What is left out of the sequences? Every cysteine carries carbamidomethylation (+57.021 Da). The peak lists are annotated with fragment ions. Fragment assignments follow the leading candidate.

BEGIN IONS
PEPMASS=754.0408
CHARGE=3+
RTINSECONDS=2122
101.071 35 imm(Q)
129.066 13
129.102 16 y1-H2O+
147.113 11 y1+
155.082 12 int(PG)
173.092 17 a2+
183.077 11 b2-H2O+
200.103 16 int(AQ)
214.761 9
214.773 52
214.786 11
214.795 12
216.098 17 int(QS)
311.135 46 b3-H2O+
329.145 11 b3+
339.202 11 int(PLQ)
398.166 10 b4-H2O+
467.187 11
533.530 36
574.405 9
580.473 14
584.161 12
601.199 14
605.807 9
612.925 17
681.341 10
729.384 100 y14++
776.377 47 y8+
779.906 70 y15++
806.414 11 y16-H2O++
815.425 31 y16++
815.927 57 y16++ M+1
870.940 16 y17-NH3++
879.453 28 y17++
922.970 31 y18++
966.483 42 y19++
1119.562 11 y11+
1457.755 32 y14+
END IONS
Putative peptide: EAQSSQATPLQTNKPGSSEATK, probability 90%
Intensity explained: 75% | Cleavages seen: 9 of 21 | Neutral mass: 2259.101 Da

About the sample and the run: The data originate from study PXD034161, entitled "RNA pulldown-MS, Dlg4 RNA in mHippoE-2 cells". The sample is from Mus musculus. The study seeks RNA-binding proteins that prefer m6A-modified RNA, using a biotinylated RNA bait from a known m6A site in the Dlg4 (PSD-95) mRNA 3'-UTR. Lysates of a mouse hippocampal cell line were pulled down with m6A-RNA, unmodified A-RNA or no RNA, and the eluates were compared by proteomics. The sample: strain: mHippoE-2; material: hippocampal cell line lysate; extract: RNA pulldown, streptavidin-agarose, biotin elution. Digestion enzyme: trypsin. The instrument in this experiment was Q Exactive HF.